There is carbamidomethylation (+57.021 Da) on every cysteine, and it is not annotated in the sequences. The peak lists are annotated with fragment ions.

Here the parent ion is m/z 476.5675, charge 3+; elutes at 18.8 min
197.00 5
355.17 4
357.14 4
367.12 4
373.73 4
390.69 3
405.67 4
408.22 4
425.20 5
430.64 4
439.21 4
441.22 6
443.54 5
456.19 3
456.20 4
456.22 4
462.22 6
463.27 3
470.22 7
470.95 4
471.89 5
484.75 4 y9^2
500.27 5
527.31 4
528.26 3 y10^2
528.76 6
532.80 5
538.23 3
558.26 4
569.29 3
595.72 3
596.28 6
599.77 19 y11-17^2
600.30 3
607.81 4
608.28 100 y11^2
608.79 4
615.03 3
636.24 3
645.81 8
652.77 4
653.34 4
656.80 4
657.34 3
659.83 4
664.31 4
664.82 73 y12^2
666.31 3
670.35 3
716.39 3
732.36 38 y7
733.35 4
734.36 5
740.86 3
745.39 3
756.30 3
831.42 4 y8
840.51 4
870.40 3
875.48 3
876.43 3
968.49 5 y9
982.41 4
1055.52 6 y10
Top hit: VICSHVGTNPESK [almost certain]
Modifications: only the fixed ones
Calculated monoisotopic mass: 1426.6875 Da
Cleavages seen: 6 of 12
Species: Candidatus Lokiarchaeum
Stretches of unproven order: G7-K13

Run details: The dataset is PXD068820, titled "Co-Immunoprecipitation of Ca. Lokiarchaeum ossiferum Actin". The sample comes from Candidatus Lokiarchaeum ossiferum. Sample details: material: formaldehyde-crosslinked cell lysate; treatment: IgG beads (control); extract: immunoprecipitation, on-bead digest. enzyme=trypsin. The instrument used was timsTOF HT.